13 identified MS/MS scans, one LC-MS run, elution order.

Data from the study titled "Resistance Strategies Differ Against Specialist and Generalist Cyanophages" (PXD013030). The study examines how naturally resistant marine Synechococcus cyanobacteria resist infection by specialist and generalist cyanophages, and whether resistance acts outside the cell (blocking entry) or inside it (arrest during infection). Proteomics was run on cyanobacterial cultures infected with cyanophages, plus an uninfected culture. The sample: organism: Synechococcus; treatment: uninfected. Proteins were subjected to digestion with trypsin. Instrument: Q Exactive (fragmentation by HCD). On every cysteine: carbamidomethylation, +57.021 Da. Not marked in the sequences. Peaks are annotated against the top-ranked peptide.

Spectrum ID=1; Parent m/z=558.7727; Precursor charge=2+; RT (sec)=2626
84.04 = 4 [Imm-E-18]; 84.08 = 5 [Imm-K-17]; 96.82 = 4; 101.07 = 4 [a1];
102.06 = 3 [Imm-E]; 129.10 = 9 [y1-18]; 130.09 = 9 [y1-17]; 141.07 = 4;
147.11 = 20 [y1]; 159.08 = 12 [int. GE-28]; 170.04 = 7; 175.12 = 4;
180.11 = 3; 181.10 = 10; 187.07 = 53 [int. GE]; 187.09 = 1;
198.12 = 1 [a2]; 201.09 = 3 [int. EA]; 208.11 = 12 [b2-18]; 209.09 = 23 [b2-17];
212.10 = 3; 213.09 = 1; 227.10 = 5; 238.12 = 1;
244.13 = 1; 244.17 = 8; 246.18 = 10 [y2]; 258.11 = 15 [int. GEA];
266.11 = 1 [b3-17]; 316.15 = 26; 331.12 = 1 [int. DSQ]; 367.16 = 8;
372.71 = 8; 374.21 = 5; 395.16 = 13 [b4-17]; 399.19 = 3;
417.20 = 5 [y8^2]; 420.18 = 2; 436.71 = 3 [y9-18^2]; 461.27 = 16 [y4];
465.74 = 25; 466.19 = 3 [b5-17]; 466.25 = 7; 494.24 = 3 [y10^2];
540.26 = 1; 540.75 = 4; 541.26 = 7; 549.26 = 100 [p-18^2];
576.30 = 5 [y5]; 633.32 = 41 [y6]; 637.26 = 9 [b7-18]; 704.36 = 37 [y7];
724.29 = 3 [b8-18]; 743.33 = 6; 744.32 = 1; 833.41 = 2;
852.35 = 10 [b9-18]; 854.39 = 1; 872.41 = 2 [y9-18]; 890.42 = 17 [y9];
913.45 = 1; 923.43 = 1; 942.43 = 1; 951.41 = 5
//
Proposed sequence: QPGEAGDSQVK at M+1, probability 90%; alternatively ADADRVDQAR, probability 5%
Modified residues: none
Chemical formula: C45H74N14O19
Theoretical neutral mass: 1114.5255 Da
Cleavages seen: 9 of 10
Order taken from the database: S8-Q9

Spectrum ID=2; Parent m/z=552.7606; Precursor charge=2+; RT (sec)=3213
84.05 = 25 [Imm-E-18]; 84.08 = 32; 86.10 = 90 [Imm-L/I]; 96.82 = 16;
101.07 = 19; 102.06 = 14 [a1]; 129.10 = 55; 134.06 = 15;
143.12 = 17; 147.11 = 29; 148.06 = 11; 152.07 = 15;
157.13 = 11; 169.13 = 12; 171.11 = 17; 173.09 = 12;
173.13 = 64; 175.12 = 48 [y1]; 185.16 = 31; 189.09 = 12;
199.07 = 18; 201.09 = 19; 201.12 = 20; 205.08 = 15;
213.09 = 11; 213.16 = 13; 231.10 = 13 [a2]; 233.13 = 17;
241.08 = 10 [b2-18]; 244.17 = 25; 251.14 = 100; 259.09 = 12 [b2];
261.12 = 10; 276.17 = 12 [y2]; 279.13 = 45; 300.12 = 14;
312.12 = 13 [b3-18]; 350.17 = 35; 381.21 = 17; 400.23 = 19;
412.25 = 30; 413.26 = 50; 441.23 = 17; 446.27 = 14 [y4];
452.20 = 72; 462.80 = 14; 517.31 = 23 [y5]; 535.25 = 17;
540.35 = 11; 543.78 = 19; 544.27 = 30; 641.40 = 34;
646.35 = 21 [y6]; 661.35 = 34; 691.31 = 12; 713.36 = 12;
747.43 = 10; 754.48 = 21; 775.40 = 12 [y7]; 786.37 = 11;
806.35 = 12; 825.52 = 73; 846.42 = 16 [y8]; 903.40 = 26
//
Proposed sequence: EEAEEAGITR, probability 99%
Modified residues: none
Chemical formula: C44H73N13O20
Theoretical neutral mass: 1103.5095 Da
Cleavages seen: 7 of 9
Order taken from the database: G7-I8

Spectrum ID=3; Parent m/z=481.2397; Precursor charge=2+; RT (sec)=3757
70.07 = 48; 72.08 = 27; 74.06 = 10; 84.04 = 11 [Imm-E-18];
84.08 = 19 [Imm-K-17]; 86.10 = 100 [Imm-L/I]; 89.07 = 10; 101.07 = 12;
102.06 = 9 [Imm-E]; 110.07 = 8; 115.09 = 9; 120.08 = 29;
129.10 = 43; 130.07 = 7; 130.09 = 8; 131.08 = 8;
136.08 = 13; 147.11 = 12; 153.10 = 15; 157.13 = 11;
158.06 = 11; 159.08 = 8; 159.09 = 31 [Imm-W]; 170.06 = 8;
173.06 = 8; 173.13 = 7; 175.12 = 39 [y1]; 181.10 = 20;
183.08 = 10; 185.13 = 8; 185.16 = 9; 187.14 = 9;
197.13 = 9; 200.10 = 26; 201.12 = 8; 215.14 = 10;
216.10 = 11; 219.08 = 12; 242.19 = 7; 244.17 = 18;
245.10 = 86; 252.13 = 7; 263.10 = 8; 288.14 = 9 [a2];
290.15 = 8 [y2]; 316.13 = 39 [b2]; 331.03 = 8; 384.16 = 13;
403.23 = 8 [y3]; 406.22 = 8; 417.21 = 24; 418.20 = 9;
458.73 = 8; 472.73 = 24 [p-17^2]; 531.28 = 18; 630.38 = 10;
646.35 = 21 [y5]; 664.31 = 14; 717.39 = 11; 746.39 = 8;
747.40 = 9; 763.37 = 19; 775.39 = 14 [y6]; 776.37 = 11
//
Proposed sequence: WEDKLDR, probability 95%
Modified residues: none
Chemical formula: C42H64N12O14
Theoretical neutral mass: 960.4665 Da
Cleavages seen: 5 of 6
Order taken from the database: D3-K4

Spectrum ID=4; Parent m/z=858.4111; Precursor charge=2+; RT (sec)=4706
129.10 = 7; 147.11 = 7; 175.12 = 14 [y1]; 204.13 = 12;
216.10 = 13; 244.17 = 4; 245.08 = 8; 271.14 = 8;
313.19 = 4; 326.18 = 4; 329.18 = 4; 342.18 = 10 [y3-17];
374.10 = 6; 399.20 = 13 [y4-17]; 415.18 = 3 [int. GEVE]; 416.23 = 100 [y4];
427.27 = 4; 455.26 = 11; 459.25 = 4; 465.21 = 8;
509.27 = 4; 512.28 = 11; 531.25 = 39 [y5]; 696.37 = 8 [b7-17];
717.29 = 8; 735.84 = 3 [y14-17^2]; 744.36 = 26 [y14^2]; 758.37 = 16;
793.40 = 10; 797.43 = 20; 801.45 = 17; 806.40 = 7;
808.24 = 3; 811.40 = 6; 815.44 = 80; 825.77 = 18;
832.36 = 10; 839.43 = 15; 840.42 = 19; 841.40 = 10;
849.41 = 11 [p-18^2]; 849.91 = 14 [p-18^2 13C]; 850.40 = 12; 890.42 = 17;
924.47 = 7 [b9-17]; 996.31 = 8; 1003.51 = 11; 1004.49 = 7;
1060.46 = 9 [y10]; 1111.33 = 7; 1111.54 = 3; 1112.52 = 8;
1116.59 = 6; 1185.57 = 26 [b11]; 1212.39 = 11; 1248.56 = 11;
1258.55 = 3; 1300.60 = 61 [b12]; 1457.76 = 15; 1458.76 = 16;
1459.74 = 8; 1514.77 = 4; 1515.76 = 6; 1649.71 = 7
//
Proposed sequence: VETGLRGEVEDDGPSR, probability 90%
Modified residues: none
Chemical formula: C69H114N22O29
Theoretical neutral mass: 1714.8122 Da
Cleavages seen: 5 of 15
Order taken from the database: V1-E2, T3-R6, G7-D11, G13-S15

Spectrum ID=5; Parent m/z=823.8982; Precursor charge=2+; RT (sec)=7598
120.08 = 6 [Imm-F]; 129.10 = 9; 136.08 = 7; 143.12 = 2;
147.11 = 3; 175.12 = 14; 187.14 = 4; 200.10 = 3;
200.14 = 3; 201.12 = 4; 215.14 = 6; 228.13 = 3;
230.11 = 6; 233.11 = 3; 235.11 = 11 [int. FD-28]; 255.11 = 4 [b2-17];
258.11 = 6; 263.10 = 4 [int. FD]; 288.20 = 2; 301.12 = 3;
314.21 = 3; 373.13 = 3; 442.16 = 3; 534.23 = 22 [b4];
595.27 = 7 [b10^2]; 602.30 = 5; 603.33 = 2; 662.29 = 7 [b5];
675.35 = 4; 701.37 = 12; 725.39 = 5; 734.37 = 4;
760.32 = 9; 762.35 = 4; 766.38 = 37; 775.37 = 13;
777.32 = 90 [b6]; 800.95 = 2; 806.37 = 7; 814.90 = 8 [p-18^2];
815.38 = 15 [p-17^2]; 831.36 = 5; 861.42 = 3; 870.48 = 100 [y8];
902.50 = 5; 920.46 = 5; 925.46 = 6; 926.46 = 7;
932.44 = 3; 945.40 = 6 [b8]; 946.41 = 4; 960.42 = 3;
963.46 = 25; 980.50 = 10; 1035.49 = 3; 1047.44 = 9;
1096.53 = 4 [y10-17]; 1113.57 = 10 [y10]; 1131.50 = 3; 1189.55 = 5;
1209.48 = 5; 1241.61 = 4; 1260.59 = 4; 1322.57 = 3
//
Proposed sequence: DRFDQDPAPFVSRP, probability 90%
Modified residues: none
Chemical formula: C73H107N21O23
Theoretical neutral mass: 1645.7849 Da
Cleavages seen: 5 of 13
Order taken from the database: D1-D4, P7-A8, P9-F10, V11-P14

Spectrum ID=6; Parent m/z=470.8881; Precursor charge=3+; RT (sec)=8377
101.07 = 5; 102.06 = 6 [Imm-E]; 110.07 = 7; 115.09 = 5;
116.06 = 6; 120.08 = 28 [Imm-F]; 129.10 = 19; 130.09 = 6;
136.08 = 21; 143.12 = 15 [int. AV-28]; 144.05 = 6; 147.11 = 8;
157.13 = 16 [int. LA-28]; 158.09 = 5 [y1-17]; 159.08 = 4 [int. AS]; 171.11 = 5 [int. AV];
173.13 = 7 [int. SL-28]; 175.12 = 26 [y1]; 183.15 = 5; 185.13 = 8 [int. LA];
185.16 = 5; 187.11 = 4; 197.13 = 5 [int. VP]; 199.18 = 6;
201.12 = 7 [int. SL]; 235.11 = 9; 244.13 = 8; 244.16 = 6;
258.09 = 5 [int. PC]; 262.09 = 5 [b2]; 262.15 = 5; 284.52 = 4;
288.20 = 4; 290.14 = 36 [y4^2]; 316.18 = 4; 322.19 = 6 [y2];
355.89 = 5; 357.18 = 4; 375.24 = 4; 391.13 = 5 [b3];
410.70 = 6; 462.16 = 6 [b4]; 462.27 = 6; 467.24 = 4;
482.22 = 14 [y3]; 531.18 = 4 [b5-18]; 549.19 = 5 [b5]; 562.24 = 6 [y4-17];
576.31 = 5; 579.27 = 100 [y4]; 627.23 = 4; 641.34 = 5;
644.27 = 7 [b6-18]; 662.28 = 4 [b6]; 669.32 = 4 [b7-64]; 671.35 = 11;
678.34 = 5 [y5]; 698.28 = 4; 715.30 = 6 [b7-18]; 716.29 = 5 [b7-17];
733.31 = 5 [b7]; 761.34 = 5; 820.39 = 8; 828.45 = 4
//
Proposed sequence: NM[Oxidation]EASLAVPCFR, probability 99%
Modified residues: oxidation on M2
Chemical formula: C59H95N17O19S2
Theoretical neutral mass: 1409.6432 Da
Cleavages seen: 10 of 11
Order taken from the database: N1-M2

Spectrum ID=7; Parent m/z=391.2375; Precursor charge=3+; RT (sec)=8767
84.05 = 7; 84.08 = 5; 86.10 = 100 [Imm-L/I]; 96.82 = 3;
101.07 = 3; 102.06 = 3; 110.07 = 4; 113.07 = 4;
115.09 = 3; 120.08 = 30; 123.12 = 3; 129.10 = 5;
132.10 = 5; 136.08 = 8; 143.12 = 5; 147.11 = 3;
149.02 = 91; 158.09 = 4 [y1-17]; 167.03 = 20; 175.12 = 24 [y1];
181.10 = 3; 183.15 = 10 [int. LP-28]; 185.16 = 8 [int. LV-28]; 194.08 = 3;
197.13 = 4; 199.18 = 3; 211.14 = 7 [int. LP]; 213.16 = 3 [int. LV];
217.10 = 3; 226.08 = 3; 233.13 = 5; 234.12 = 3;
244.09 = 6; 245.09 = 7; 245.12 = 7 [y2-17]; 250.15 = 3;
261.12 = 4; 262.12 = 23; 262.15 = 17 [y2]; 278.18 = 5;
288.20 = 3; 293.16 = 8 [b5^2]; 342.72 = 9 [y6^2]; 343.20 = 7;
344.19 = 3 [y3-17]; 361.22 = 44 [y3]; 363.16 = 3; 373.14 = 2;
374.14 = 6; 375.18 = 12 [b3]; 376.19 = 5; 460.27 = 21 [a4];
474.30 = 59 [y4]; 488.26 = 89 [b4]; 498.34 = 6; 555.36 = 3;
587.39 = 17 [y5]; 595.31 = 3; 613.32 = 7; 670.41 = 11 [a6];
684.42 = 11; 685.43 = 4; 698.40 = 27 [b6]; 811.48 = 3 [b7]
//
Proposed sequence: RMSLPLLVSR, probability 99%
Modified residues: none
Chemical formula: C51H94N16O13S
Theoretical neutral mass: 1170.6907 Da
Cleavages seen: 7 of 9
Order taken from the database: R1-S3

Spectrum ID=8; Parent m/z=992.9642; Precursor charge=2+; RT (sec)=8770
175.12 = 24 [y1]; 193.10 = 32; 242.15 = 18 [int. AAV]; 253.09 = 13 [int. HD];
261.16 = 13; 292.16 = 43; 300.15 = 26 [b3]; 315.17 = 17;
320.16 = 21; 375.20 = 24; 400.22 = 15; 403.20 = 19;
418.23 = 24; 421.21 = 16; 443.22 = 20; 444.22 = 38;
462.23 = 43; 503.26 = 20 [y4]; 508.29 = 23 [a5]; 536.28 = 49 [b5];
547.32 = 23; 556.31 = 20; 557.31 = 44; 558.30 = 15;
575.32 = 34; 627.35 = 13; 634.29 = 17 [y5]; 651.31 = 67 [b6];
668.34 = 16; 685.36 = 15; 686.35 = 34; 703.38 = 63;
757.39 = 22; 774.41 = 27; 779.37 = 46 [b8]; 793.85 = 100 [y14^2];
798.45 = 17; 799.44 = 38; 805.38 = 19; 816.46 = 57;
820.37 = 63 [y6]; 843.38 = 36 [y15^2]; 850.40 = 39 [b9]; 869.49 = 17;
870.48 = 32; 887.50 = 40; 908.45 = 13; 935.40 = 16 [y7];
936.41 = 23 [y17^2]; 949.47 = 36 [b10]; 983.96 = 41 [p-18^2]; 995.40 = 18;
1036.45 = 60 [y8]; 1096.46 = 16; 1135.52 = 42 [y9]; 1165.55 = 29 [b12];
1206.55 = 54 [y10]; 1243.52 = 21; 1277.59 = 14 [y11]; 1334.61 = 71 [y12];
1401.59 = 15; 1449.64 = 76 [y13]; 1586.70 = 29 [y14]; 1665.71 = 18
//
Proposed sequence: IGEVHDGAAVTDWMAQER, probability 99%
Modified residues: none
Chemical formula: C84H129N25O29S
Theoretical neutral mass: 1983.9109 Da
Cleavages seen: 14 of 17
Order taken from the database: G2-E3, A15-E17

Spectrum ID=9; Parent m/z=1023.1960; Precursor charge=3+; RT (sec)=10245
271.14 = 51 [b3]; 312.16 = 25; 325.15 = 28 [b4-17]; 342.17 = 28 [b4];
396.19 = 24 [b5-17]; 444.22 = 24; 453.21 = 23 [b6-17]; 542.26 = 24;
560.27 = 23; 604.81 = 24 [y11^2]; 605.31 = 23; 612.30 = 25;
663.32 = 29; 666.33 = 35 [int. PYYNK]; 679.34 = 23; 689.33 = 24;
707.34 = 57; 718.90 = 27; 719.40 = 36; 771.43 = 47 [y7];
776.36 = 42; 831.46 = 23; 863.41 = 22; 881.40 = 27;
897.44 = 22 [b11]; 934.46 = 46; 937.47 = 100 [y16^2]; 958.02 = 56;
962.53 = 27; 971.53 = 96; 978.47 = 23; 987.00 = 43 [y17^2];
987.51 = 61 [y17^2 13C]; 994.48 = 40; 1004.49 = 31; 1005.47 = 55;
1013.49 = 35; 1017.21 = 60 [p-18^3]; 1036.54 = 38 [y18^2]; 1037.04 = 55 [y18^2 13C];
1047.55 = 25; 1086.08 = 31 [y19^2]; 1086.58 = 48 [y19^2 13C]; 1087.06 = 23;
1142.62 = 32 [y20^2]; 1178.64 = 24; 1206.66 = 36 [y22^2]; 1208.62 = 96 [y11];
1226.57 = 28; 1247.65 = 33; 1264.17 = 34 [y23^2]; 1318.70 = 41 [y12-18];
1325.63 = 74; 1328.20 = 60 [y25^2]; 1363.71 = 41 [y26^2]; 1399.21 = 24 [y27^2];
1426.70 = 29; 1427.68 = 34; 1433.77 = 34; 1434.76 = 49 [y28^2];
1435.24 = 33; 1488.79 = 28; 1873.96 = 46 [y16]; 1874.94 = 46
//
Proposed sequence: QAAAAGADGALVVVPYYNKPPQDGLAAHFR, probability 90%
Modified residues: none
Chemical formula: C139H211N39O40
Theoretical neutral mass: 3066.5676 Da
Cleavages seen: 13 of 29
Order taken from the database: Q1-A2, G6-A7, G9-A10, P15-K19, P20-D23, G24-R30

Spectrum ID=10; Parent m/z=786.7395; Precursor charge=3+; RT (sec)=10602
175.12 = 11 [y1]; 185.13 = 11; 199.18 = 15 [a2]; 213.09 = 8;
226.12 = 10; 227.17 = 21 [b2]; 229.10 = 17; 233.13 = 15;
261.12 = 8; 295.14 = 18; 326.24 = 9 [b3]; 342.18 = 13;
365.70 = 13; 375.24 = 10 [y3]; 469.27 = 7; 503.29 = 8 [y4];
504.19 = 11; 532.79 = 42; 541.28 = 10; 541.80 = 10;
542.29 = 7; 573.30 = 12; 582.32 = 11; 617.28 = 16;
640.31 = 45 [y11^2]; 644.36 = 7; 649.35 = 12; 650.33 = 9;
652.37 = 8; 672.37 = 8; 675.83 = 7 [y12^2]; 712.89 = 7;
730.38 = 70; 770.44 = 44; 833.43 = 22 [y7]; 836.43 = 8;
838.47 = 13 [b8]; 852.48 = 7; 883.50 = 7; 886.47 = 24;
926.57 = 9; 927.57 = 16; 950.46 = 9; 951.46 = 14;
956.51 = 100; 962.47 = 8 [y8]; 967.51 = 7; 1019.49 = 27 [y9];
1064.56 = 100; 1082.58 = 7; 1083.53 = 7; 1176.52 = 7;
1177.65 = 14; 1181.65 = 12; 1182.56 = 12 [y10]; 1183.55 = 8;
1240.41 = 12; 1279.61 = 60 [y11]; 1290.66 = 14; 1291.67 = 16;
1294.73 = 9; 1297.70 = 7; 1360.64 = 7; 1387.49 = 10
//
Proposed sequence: ILVVSNPDVAAPYGEGCLQSLR, probability 99%
Modified residues: only the fixed ones
Chemical formula: C103H168N28O33S
Theoretical neutral mass: 2357.2049 Da
Cleavages seen: 12 of 21
Order taken from the database: V4-D8, V9-A10, G16-L18, S20-L21
Probable second peptide in the scan: KLTQAEVPQSVLPDTVFTASVK, charge 3, m/z 786.77; its peaks: 652.37 is y6; 770.44 is b7; 852.48 is y8; 967.51 is y9; 1064.56 is y10; 1082.58 is b10; 1181.65 is b11; 1294.73 is b12

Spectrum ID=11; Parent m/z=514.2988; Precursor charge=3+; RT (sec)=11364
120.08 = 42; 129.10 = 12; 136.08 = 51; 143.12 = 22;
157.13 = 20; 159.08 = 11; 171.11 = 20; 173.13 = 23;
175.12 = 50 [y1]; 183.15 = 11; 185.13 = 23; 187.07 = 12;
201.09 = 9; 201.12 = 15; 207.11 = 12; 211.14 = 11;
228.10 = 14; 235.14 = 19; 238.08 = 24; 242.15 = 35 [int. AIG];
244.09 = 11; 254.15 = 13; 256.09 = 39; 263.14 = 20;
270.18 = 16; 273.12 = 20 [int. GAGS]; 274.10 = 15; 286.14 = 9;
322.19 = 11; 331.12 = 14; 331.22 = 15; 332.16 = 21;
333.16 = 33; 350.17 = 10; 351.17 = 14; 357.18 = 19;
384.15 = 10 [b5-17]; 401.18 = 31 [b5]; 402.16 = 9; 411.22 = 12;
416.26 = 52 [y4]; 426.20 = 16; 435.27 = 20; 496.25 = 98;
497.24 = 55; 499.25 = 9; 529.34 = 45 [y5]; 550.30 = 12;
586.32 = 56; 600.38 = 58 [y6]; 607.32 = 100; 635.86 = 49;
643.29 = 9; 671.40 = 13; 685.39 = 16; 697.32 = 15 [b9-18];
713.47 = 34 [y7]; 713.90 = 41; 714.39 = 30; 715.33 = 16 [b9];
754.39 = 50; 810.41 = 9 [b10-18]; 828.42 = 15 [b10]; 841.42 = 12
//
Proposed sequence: QGAGSTVGGILAIGLAR, probability 90%
Modified residues: none
Chemical formula: C66H117N21O21
Theoretical neutral mass: 1539.8733 Da
Cleavages seen: 7 of 16
Order taken from the database: Q1-S5, T6-G9, G14-A16

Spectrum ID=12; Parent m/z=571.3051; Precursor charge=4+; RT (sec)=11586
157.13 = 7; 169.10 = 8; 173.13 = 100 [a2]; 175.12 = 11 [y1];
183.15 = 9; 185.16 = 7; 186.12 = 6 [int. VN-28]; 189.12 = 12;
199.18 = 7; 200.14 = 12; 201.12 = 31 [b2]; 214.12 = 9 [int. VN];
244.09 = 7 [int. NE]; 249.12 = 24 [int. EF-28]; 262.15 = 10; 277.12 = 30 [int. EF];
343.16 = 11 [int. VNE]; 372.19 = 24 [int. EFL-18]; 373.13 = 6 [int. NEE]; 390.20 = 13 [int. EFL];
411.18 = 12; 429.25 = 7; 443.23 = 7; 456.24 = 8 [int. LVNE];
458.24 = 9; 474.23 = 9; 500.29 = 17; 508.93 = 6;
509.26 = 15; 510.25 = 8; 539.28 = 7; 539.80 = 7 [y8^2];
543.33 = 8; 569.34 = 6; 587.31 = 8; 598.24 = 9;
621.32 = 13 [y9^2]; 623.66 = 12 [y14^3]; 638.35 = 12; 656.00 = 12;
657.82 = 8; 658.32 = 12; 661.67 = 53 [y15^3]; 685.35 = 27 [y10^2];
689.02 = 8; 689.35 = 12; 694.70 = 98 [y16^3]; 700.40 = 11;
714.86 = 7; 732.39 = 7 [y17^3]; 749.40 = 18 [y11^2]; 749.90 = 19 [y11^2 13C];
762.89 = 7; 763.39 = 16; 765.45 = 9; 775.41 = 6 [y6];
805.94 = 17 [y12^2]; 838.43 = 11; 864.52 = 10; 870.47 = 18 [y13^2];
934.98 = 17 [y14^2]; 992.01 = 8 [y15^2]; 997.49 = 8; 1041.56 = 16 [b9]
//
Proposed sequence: SLVNEELKQYFRPEFLNR, probability 99%
Modified residues: none
Chemical formula: C104H160N28O30
Theoretical neutral mass: 2281.1855 Da
Cleavages seen: 12 of 17
Order taken from the database: F11-R12, P13-N17

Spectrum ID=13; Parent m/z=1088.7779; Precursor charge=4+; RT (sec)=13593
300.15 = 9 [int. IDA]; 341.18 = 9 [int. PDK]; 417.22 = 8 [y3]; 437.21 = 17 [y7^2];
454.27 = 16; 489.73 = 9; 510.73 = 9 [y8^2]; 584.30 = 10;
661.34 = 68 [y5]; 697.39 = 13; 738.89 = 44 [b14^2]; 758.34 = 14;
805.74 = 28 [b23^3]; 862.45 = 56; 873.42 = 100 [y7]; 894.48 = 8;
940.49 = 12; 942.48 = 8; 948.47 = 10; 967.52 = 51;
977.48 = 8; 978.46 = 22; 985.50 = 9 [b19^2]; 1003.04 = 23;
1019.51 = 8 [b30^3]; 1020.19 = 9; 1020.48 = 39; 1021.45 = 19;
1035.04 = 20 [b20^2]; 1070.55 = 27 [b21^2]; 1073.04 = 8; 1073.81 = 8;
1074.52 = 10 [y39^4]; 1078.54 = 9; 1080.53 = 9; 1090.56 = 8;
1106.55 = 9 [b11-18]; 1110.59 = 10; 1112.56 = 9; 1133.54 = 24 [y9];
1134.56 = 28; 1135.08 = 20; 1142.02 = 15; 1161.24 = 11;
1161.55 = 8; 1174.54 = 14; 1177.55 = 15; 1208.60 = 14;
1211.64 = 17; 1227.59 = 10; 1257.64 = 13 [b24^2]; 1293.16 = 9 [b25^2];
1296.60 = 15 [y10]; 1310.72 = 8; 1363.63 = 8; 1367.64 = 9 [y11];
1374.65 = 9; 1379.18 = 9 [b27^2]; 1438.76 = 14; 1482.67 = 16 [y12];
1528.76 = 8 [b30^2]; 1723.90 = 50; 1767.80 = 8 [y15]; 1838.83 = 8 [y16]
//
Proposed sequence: GGVDPDKDVQIRPVPPPDSVAQM[Oxidation]VAGDIDAYLM[Oxidation]PDPFNQR, probability 90%
Modified residues: oxidation on M23 and oxidation on M33
Chemical formula: C189H295N51O63S2
Theoretical neutral mass: 4351.0889 Da
Cleavages seen: 17 of 39
Order taken from the database: G2-V14, P15-S19, Q22-M23, G26-D27, P34-D35, P36-F37, N38-R40